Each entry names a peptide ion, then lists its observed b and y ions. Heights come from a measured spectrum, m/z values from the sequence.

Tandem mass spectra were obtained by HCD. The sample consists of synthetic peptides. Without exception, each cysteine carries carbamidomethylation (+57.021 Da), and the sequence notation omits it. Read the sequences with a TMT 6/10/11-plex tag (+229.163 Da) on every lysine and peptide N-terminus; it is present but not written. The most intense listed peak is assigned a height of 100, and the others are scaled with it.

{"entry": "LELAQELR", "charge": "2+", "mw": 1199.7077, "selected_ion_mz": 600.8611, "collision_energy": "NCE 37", "peak_list": [[175.119,71,"y1"],[288.203,100,"y2"],[343.254,22,"b1"],[417.246,4,"y3"],[472.297,48,"b2"],[545.304,4,"y4"],[585.381,47,"b3"],[616.341,11,"y5"],[656.418,53,"b4"],[729.425,27,"y6"],[784.477,45,"b5"],[858.468,28,"y7"],[913.519,55,"b6"]]}

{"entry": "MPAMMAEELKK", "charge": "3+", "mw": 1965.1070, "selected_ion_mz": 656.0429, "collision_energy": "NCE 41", "peak_list": [[361.211,100,"b1"],[367.270,5,"y2++"],[376.276,71,"y1"],[423.812,18,"y3++"],[458.263,9,"b2"],[488.334,16,"y4++"],[529.301,22,"b3"],[552.855,8,"y5++"],[588.374,10,"y6++"],[653.894,13,"y7++"],[660.341,30,"b4"],[719.414,16,"y8++"],[733.534,19,"y2"],[754.933,11,"y9++"],[791.382,15,"b5"],[795.927,5,"b10++"],[803.459,58,"y10++"],[846.618,12,"y3"],[862.419,10,"b6"],[975.660,12,"y4"],[991.461,9,"b7"],[1104.703,14,"y5"],[1120.504,11,"b8"],[1175.740,14,"y6"],[1233.588,5,"b9"],[1306.781,9,"y7"],[1437.821,5,"y8"],[1508.858,3,"y9"]]}

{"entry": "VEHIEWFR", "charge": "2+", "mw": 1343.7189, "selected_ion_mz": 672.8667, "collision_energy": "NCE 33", "peak_list": [[175.119,100,"y1"],[322.187,14,"y2"],[329.239,61,"b1"],[354.716,12,"b4++"],[419.237,87,"b5++"],[444.230,3,"y6++"],[458.281,79,"b2"],[508.267,85,"y3"],[508.751,2,"y7++"],[512.277,38,"b6++"],[585.811,22,"b7++"],[595.340,78,"b3"],[637.309,22,"y4"],[708.424,41,"b4"],[750.393,19,"y5"],[837.467,89,"b5"],[887.452,54,"y6"],[1016.495,50,"y7"],[1023.546,19,"b6"],[1170.615,21,"b7"]]}

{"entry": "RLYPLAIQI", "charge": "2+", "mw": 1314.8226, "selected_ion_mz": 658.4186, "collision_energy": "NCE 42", "peak_list": [[132.102,37,"y1"],[260.160,18,"y2"],[373.245,3,"y3"],[380.239,75,"b4++"],[386.271,41,"b1"],[436.781,100,"b5++"],[472.300,77,"b6++"],[499.355,10,"b2"],[528.842,12,"b7++"],[592.871,2,"b8++"],[662.419,19,"b3"],[759.471,6,"b4"],[872.556,34,"b5"],[943.593,40,"b6"],[1056.677,5,"b7"]]}

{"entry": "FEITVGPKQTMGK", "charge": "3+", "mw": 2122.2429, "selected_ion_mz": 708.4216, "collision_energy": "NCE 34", "peak_list": [[376.276,53,"y1"],[377.239,30,"b1"],[433.297,33,"y2"],[506.281,53,"b2"],[564.338,21,"y3"],[619.365,30,"b3"],[624.381,49,"y7++"],[652.892,100,"y8++"],[665.385,33,"y4"],[665.910,26,"b8++"],[720.413,42,"b4"],[729.940,30,"b9++"],[752.950,49,"y10++"],[780.464,21,"b10++"],[793.444,14,"y5"],[809.492,30,"y11++"],[819.481,26,"b5"],[845.984,7,"b11++"],[874.013,33,"y12++"],[876.503,16,"b6"],[1247.755,7,"y7"],[1304.776,7,"y8"]]}

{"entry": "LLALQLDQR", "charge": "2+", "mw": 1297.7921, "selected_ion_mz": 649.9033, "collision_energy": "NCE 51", "peak_list": [[175.119,71,"y1"],[303.178,100,"y2"],[343.254,95,"b1"],[418.204,2,"y3"],[456.338,77,"b2"],[527.375,76,"b3"],[531.289,2,"y4"],[640.460,16,"b4"],[659.347,1,"y5"],[768.518,4,"b5"],[843.468,1,"y7"],[956.552,1,"y8"]]}

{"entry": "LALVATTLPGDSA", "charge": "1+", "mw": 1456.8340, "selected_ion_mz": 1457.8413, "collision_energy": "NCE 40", "peak_list": [[343.254,48,"b1"],[414.291,100,"b2"],[446.188,5,"y5"],[527.375,91,"b3"],[626.444,47,"b4"],[697.481,25,"b5"],[798.529,9,"b6"]]}

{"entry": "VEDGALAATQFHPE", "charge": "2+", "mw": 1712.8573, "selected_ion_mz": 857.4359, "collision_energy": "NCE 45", "peak_list": [[148.060,2,"y1"],[245.113,36,"y2"],[329.239,19,"b1"],[382.172,4,"y3"],[458.281,11,"b2"],[573.308,44,"b3"],[630.330,23,"b4"],[701.367,100,"b5"],[814.451,55,"b6"],[885.488,35,"b7"],[956.525,16,"b8"],[1057.573,5,"b9"],[1185.631,2,"b10"]]}

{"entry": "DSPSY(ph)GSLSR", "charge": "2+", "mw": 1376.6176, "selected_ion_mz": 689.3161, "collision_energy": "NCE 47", "peak_list": [[175.119,84,"y1"],[262.151,33,"y2"],[345.197,100,"b1"],[375.235,14,"y3"],[432.229,55,"b2"],[462.267,8,"y4"],[519.289,13,"y5"],[529.282,5,"b3"],[616.314,37,"b4"],[762.318,5,"y6"],[849.350,6,"y7"],[859.344,9,"b5"],[916.365,11,"b6"],[946.403,12,"y8"],[1003.397,7,"b7"],[1033.435,19,"y9"]]}

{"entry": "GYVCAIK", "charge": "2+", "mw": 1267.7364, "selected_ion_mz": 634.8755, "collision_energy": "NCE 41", "peak_list": [[287.192,57,"b1"],[376.276,95,"y1"],[450.255,100,"b2"],[489.360,41,"y2"],[549.323,58,"b3"],[560.397,39,"y3"],[709.354,86,"b4"],[720.428,58,"y4"],[780.391,81,"b5"],[819.496,26,"y5"],[893.475,35,"b6"],[982.559,8,"y6"]]}

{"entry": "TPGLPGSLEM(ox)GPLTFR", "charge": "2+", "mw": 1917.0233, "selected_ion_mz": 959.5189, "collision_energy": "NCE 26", "peak_list": [[175.119,6,"y1"],[331.218,100,"b1"],[598.376,56,"b4"],[660.834,12,"y12++"],[794.414,50,"y15++"],[837.429,6,"y7"],[1081.609,12,"b9"],[1320.662,44,"y12"],[1587.820,50,"y15"]]}

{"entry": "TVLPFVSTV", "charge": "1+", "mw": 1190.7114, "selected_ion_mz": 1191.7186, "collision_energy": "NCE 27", "peak_list": [[331.218,5,"b1"],[430.286,26,"b2"],[543.370,100,"b3"],[640.423,3,"b4"],[649.356,19,"y6"],[762.440,7,"y7"],[787.492,21,"b5"],[886.560,39,"b6"],[973.592,15,"b7"],[1074.640,9,"b8"]]}

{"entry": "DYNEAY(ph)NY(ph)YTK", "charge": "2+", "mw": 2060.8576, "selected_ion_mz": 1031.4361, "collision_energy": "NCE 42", "peak_list": [[345.197,100,"b1"],[376.276,62,"y1"],[477.323,33,"y2"],[508.260,31,"b2"],[622.303,38,"b3"],[640.387,23,"y3"],[751.346,44,"b4"],[822.383,31,"b5"],[883.416,5,"y4"],[997.459,5,"y5"],[1065.413,8,"b6"],[1179.456,8,"b7"]]}

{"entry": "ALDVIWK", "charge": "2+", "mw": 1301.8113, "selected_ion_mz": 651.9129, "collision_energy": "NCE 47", "peak_list": [[301.207,40,"b1"],[376.276,29,"y1"],[414.291,11,"b2"],[529.318,100,"b3"],[562.355,20,"y2"],[628.387,24,"b4"],[675.439,4,"y3"],[741.471,6,"b5"],[774.508,2,"y4"]]}